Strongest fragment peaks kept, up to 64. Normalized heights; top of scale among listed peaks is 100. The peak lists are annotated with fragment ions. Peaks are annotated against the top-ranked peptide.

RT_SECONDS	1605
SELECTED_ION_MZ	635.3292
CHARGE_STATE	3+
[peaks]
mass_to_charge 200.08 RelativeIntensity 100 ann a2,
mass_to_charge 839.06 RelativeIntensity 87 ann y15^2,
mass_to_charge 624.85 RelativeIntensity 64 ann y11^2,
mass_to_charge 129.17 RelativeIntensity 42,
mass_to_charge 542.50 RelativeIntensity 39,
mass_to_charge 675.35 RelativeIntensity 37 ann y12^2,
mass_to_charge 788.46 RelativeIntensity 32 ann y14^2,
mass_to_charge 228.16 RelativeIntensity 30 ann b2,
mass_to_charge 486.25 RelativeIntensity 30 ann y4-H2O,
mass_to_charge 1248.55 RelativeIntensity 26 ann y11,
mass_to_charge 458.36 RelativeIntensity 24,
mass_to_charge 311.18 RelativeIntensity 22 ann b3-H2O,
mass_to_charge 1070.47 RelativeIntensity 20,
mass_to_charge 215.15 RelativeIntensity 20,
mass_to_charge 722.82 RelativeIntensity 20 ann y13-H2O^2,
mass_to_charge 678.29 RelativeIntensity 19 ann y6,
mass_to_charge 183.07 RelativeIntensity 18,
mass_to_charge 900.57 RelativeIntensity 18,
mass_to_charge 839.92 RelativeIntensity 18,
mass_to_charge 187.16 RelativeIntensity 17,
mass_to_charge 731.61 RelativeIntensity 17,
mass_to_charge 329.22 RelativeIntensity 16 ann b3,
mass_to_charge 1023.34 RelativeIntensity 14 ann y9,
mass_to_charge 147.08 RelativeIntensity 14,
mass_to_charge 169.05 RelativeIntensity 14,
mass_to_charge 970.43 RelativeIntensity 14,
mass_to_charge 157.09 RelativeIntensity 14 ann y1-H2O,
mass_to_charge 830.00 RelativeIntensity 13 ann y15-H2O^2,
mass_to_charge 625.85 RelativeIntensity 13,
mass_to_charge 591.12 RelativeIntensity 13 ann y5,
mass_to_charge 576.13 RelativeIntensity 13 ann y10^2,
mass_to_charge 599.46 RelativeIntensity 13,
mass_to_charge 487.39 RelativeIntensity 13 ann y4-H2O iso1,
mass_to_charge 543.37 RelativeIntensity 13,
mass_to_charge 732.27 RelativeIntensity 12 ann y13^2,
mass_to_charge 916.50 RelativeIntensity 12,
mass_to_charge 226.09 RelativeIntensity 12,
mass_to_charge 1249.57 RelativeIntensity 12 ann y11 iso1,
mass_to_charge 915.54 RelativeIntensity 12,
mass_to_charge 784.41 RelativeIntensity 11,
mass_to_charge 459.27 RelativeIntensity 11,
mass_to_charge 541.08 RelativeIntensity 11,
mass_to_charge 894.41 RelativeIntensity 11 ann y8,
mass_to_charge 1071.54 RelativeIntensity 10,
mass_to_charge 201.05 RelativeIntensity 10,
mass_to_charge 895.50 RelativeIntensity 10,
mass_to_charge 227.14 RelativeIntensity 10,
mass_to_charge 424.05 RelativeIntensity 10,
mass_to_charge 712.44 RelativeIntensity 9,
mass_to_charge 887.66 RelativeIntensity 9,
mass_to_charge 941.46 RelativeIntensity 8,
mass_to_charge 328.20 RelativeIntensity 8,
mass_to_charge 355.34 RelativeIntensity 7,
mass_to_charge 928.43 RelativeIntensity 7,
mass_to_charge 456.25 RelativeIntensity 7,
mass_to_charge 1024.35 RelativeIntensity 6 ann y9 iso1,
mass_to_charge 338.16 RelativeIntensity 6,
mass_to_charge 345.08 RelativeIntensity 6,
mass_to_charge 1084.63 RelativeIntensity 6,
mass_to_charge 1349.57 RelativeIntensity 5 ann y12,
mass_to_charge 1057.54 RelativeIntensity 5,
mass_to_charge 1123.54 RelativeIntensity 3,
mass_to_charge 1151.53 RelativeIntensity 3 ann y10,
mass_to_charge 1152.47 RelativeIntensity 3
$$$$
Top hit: NLTLLTPKETDSSSNQR (almost certain, 99%)
Elemental formula: C78H134N24O31 | Mass error: +0.6 ppm | Intensity explained: 54% | Bond coverage: 10 of 16 | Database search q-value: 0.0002 | Taxon: Mus musculus | Neutral mass: 1902.966 Da | Residues whose order the peaks leave open: N1-L2, T10-D11, S13-R17

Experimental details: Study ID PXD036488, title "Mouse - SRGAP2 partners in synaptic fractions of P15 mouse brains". Species of origin: Mus musculus. The sample: strain: Swiss; material: brain synaptic membrane fraction; time: postnatal day 15; extract: co-immunoprecipitation, on-bead tryptic digest. Enzyme used for proteolysis: trypsin. Mass spectrometer Orbitrap Fusion, fragmentation HCD. MS2 resolution: low (0.5 m/z tolerance).